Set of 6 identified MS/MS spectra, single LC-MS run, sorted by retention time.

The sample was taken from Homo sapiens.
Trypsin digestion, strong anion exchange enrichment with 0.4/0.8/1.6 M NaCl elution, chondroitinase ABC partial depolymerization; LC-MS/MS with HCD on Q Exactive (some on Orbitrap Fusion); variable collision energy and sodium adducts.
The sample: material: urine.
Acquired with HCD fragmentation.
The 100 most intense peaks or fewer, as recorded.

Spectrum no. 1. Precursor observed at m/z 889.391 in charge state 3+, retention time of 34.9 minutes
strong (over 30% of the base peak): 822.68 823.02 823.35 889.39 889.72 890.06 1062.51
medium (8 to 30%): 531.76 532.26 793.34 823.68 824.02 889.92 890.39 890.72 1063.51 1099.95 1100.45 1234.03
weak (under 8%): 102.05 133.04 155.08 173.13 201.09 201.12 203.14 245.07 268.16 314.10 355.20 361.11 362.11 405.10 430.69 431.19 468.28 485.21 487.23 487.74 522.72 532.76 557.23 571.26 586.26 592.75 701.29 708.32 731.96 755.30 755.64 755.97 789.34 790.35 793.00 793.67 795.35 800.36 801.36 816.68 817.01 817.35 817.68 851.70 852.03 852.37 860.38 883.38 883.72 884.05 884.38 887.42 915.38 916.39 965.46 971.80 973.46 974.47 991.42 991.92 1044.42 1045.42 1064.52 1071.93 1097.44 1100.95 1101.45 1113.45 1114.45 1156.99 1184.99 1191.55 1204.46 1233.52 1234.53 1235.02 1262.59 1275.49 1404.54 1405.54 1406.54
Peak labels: y2 +LA = 203.14, y5 +C[Carbamidomethyl]HA = 571.26, y6 +H = 708.32, y7 +S = 795.35, y9 +GL = 965.46, y10 +P = 1062.51, y10(2+) = 531.76, y11 +E = 1191.55, y12 +A = 1262.59, y16(2+) = 883.38, y18(2+) +TD = 991.42, y20(2+) +GC[Carbamidomethyl] = 1099.95, y22(2+) +GL = 1184.99, y23(2+) +P = 1233.52, y23(3+) = 822.68, b2 +LS = 201.12, b4 +PG = 355.20, b5 +L = 468.28, a2 = 173.13, precursor(3+) = 889.39, PGL internal = 268.16, EC[Carbamidomethyl]A internal = 361.11, DEC[Carbamidomethyl] internal = 405.10, PGLGC[Carbamidomethyl] internal = 485.21, PGLGC[Carbamidomethyl]T internal = 586.26, imm(E) = 102.05, imm(C(cam)) = 133.04, y10(2+) isotope = 532.26, y10(2+) 2nd isotope = 532.76, y23(3+) isotope = 823.02, y23(3+) 2nd isotope = 823.35, y23(3+) 3rd isotope = 823.68, precursor(3+) isotope = 889.72, precursor(3+) 2nd isotope = 890.06, precursor(3+) 3rd isotope = 890.39, y18(2+) isotope = 991.92, y10 isotope = 1063.51, y10 2nd isotope = 1064.52, y20(2+) isotope = 1100.45, y20(2+) 2nd isotope = 1100.95, y20(2+) 3rd isotope = 1101.45, y23(2+) isotope = 1234.03, y23(2+) 2nd isotope = 1234.53
Candidate peptides:
  LSPGLGC[Carbamidomethyl]TDVDEC[Carbamidomethyl]AEPGLSHC[Carbamidomethyl]HALA (prob. 0.99)
Elemental formula: C109H172N32O40S3
Intensity explained: 76%
Measured neutral mass: 2665.151 Da

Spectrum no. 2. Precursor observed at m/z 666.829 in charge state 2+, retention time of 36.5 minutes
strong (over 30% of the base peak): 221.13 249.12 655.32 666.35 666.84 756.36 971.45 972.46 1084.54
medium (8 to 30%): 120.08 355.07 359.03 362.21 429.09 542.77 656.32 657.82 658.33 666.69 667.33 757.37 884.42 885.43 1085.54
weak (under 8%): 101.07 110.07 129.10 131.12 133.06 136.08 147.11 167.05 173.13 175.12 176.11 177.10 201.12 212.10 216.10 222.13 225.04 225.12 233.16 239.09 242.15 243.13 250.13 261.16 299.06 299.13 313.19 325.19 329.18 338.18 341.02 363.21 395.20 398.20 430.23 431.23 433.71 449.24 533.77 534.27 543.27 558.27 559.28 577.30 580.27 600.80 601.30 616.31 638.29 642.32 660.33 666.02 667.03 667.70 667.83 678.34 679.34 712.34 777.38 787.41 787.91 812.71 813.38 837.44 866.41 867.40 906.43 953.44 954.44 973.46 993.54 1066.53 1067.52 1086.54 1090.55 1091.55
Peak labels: y1 +R = 175.12, y2 +Y = 338.18, y3 +G = 395.20, y4 +Y = 558.27, y5 +P = 655.32, y6 +T = 756.36, y7 +Q = 884.42, y8 +S = 971.45, y9 +L = 1084.54, y9(2+) = 542.77, y10(2+) +F = 616.31, b2 +TF = 249.12, b3 +L = 362.21, b4 +S = 449.24, b5 +Q = 577.30, b6 +T = 678.34, y5-17 = 638.29, y7-18 = 866.41, y7-17 = 867.40, y7-18(2+) = 433.71, y8-18 = 953.44, y9-18 = 1066.53, y9-18(2+) = 533.77, b4-18 = 431.23, b5-18 = 559.28, b6-18 = 660.33, a2 = 221.13, precursor-18(2+) = 657.82, LS-28 internal = 173.13, LS internal = 201.12, SQ internal = 216.10, FL-28 internal = 233.16, FL internal = 261.16, LSQ internal = 329.18, LSQT internal = 430.23, imm(Q) = 101.07, imm(F) = 120.08, imm(Y) = 136.08, a2 isotope = 222.13, b2 isotope = 250.13, b3 isotope = 363.21, y9-18(2+) isotope = 534.27, y9(2+) isotope = 543.27, y5 isotope = 656.32, precursor-18(2+) isotope = 658.33, b6 isotope = 679.34, y6 isotope = 757.37, y7 isotope = 885.43, y8 isotope = 972.46, y8 2nd isotope = 973.46, y9 isotope = 1085.54, y9 2nd isotope = 1086.54
Candidate peptides:
  TFLSQTPYGYR (prob. 0.99)
Elemental formula: C62H89N15O18
Intensity explained: 68%
Measured neutral mass: 1331.643 Da

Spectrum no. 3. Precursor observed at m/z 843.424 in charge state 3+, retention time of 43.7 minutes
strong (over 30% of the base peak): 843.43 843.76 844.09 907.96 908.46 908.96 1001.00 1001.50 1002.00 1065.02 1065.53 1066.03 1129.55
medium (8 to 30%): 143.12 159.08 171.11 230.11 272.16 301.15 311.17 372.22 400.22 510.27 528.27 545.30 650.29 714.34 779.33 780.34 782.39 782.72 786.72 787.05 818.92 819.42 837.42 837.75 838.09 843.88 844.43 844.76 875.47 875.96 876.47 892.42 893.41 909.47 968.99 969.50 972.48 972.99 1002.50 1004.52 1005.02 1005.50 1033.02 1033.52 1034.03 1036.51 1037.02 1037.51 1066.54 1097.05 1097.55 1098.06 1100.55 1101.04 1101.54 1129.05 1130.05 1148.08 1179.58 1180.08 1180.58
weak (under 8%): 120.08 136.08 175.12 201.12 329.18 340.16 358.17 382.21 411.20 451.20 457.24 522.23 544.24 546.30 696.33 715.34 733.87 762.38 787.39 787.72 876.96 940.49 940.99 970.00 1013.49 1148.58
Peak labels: y1 +R = 175.12, y3 +M[Oxidation]E = 451.20, y4 +A = 522.23, y5 +Q = 650.29, y6 +E = 779.33, y7 +L = 892.42, y8 +L = 1005.50, y15(2+) = 907.96, y16(2+) +E = 972.48, y17(2+) +G = 1001.00, y18(2+) +A = 1036.51, y19(2+) +G = 1065.02, y20(2+) +A = 1100.55, y21(2+) +G = 1129.05, y22(2+) +T = 1179.58, y22(3+) = 786.72, b2 +AV = 171.11, b3 +T = 272.16, b4 +G = 329.18, b5 +A = 400.22, b6 +G = 457.24, b7 +A = 528.27, b9 +GE = 714.34, b16(2+) = 762.38, b17(2+) +L = 818.92, b18(2+) +L = 875.47, y6-64 = 715.34, y15-64(2+) = 875.96, y16-64(2+) = 940.49, y17-64(2+) = 968.99, y19-64(2+) = 1033.02, y21-64(2+) = 1097.05, b4-18 = 311.17, b5-18 = 382.21, b7-18 = 510.27, b9-18 = 696.33, a2 = 143.12, a5 = 372.22, precursor-18(3+) = 837.42, TG internal = 159.08, VT internal = 201.12, TGA internal = 230.11, y6 isotope = 780.34, y22(3+) isotope = 787.05, y22(3+) 2nd isotope = 787.39, y22(3+) 3rd isotope = 787.72, b17(2+) isotope = 819.42, precursor-18(3+) isotope = 837.75, precursor-18(3+) 2nd isotope = 838.09, y15-64(2+) isotope = 876.47, y15-64(2+) 2nd isotope = 876.96, y7 isotope = 893.41, y15(2+) isotope = 908.46, y15(2+) 2nd isotope = 908.96, y15(2+) 3rd isotope = 909.47, y16-64(2+) isotope = 940.99, y17-64(2+) isotope = 969.50, y17-64(2+) 2nd isotope = 970.00, y16(2+) isotope = 972.99, y17(2+) isotope = 1001.50, y17(2+) 2nd isotope = 1002.00, y17(2+) 3rd isotope = 1002.50, y19-64(2+) isotope = 1033.52, y19-64(2+) 2nd isotope = 1034.03, y18(2+) isotope = 1037.02, y18(2+) 2nd isotope = 1037.51, y19(2+) isotope = 1065.53, y19(2+) 2nd isotope = 1066.03, y21-64(2+) isotope = 1097.55, y21-64(2+) 2nd isotope = 1098.06, y20(2+) isotope = 1101.04, y20(2+) 2nd isotope = 1101.54, y21(2+) isotope = 1129.55, y21(2+) 2nd isotope = 1130.05, y22(2+) isotope = 1180.08, y22(2+) 2nd isotope = 1180.58
Candidate peptides:
  AVTGAGAGEPSRPVC[Carbamidomethyl]LLLEQAM[Oxidation]ER (prob. 0.99)
Elemental formula: C105H178N32O36S2
Intensity explained: 77%
Measured neutral mass: 2527.250 Da

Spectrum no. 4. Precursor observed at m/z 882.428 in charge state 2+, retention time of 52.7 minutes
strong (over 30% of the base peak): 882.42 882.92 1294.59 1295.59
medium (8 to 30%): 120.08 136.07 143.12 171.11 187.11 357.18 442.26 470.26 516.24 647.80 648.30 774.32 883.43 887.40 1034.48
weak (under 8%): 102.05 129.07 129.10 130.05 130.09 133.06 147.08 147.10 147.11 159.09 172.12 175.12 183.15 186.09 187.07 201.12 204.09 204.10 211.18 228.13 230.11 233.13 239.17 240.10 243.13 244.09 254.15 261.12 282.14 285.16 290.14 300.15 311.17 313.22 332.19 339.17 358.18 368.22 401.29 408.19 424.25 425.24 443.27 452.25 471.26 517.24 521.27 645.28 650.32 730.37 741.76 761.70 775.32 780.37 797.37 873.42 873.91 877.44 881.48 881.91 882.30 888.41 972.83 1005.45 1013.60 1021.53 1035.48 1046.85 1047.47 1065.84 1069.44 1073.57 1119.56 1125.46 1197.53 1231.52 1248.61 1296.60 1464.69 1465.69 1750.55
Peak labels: y1 +R = 175.12, y2 +D = 290.14, y4 +PE = 516.24, y5 +E = 645.28, y6 +E = 774.32, y7 +L = 887.40, y8 +F = 1034.48, y9 +Y = 1197.53, y10 +P = 1294.59, y10(2+) = 647.80, y12 +GL = 1464.69, y13(2+) +E = 797.37, b2 +GL = 171.11, b3 +E = 300.15, b4 +G = 357.18, b5 +L = 470.26, b7 +PY = 730.37, b8 +F = 877.44, b10 +LE = 1119.56, b11 +E = 1248.61, b3-18 = 282.14, b4-18 = 339.17, b5-18 = 452.25, a2 = 143.12, a5 = 442.26, precursor-18(2+) = 873.42, precursor(2+) = 882.42, EG internal = 187.07, PY-28 internal = 233.13, LE internal = 243.13, PY internal = 261.12, PYF internal = 408.19, LPYF internal = 521.27, PYFLE internal = 650.32, imm(E) = 102.05, imm(F) = 120.08, imm(Y) = 136.07, b2 isotope = 172.12, b4 isotope = 358.18, a5 isotope = 443.27, b5 isotope = 471.26, y4 isotope = 517.24, y10(2+) isotope = 648.30, y6 isotope = 775.32, precursor-18(2+) isotope = 873.91, precursor(2+) isotope = 882.92, precursor(2+) 2nd isotope = 883.43, y7 isotope = 888.41, y8 isotope = 1035.48, y10 isotope = 1295.59, y10 2nd isotope = 1296.60, y12 isotope = 1465.69
Candidate peptides:
  GLEGLPYFLEEPEDR (prob. 0.99)
Elemental formula: C80H118N18O27
Intensity explained: 84%
Measured neutral mass: 1762.841 Da

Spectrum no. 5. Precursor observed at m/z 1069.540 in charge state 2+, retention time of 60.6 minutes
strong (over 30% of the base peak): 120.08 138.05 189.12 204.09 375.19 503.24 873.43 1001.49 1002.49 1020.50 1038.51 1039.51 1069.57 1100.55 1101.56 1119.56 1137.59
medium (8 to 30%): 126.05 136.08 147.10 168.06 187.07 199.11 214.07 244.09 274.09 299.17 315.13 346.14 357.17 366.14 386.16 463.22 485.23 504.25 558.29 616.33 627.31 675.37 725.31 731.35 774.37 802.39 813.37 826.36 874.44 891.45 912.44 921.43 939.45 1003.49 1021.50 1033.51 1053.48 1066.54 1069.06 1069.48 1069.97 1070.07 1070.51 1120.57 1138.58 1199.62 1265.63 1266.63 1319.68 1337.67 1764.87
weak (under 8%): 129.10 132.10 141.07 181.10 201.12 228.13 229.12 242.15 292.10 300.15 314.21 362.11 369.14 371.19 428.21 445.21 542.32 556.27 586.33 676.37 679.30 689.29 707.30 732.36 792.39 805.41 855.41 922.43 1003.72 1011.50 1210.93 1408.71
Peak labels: y1 +L = 132.10, y2 +G = 189.12, y4 +GE = 375.19, y5 +Q = 503.24, y6 +L = 616.33, y7 +D = 731.35, y8 +A = 802.39, y9 +A = 873.43, y10 +Q = 1001.49, y11 +V = 1100.55, y12 +V = 1199.62, b6 = 725.31, b7 +T = 826.36, b8 +L = 939.45, b9 +V = 1038.51, b10 +V = 1137.59, b11 +Q = 1265.63, y3-18 = 300.15, y4-18 = 357.17, y5-18 = 485.23, y9-18 = 855.41, b3-18 = 346.14, b6-18 = 707.30, b8-18 = 921.43, b9-18 = 1020.50, b10-18 = 1119.56, PT-18 internal = 181.10, AD internal = 187.07, PT internal = 199.11, DL-28 internal = 201.12, VQ internal = 228.13, DL internal = 229.12, LQ internal = 242.15, GEG internal = 244.09, VQA internal = 299.17, TLV internal = 314.21, QGE internal = 315.13, AADL internal = 371.19, QAAD internal = 386.16, ADLQ internal = 428.21, PTYT internal = 463.22, PTYTLV internal = 675.37, imm(F) = 120.08, imm(Y) = 136.08, y5 isotope = 504.25, PTYTLV internal isotope = 676.37, y7 isotope = 732.36, y9 isotope = 874.44, b8-18 isotope = 922.43, y10 isotope = 1002.49, y10 2nd isotope = 1003.49, b9-18 isotope = 1021.50, b9 isotope = 1039.51, y11 isotope = 1101.56, b10-18 isotope = 1120.57, b10 isotope = 1138.58, b11 isotope = 1266.63
Candidate peptides:
  ESFPTYTLVVQAADLQGEGL (prob. 0.99)
Elemental formula: C96H148N22O33
Intensity explained: 71%
Measured neutral mass: 2137.065 Da

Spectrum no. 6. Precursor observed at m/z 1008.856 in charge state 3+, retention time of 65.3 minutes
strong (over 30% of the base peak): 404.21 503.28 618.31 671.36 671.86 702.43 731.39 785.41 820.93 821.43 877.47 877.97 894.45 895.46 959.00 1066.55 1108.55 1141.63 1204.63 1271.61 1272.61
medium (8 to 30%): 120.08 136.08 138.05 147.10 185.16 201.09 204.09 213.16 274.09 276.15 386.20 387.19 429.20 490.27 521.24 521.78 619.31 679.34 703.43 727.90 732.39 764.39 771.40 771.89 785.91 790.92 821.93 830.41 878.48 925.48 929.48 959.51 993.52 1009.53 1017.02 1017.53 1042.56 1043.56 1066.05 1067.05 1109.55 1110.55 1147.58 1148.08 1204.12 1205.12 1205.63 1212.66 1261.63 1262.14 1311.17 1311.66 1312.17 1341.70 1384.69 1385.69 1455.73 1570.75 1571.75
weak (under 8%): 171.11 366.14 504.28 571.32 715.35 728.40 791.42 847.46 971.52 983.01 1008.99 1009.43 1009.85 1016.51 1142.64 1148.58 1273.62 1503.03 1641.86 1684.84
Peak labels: y2 +EK = 276.15, y3 +Q = 404.21, y4 +V = 503.28, y5 +D = 618.31, y6 +L = 731.39, y7 +Y = 894.45, y8 +V = 993.52, y9 +D = 1108.55, y10 +Y = 1271.61, y11 +L = 1384.69, y12 +A = 1455.73, y13 +D = 1570.75, b2 +IV = 213.16, b7 = 702.43, b10 +PGD = 971.52, b11 +A = 1042.56, b11(2+) = 521.78, b12 +V = 1141.63, b12(2+) = 571.32, b13 +A = 1212.66, b14 +E = 1341.70, b14(2+) = 671.36, b15(2+) +I = 727.90, b16(2+) +D = 785.41, b17(2+) +A = 820.93, b18(2+) +L = 877.47, b19(2+) +Y = 959.00, b20(2+) +D = 1016.51, b21(2+) +V = 1066.05, b22(2+) +Y = 1147.58, b23(2+) +L = 1204.12, b24(2+) +D = 1261.63, b25(2+) +V = 1311.17, y3-18 = 386.20, y3-17 = 387.19, a2 = 185.16, AV internal = 171.11, AE internal = 201.09, AEID internal = 429.20, PLHAA internal = 490.27, imm(Y) = 136.08, y4 isotope = 504.28, y5 isotope = 619.31, b14(2+) isotope = 671.86, b7 isotope = 703.43, b15(2+) isotope = 728.40, y6 isotope = 732.39, b16(2+) isotope = 785.91, b17(2+) isotope = 821.43, b17(2+) 2nd isotope = 821.93, b18(2+) isotope = 877.97, b18(2+) 2nd isotope = 878.48, y7 isotope = 895.46, b19(2+) isotope = 959.51, b11 isotope = 1043.56, b21(2+) isotope = 1066.55, b21(2+) 2nd isotope = 1067.05, y9 isotope = 1109.55, y9 2nd isotope = 1110.55, b12 isotope = 1142.64, b22(2+) isotope = 1148.08, b22(2+) 2nd isotope = 1148.58, b24(2+) isotope = 1262.14, y10 isotope = 1272.61, y10 2nd isotope = 1273.62, b25(2+) isotope = 1311.66, b25(2+) 2nd isotope = 1312.17, y11 isotope = 1385.69, y13 isotope = 1571.75
Candidate peptides:
  IVPLHAAPGDAVAEIDALYDVYLDVQEK (prob. 0.99)
Elemental formula: C138H214N32O44
Intensity explained: 83%
Measured neutral mass: 3023.546 Da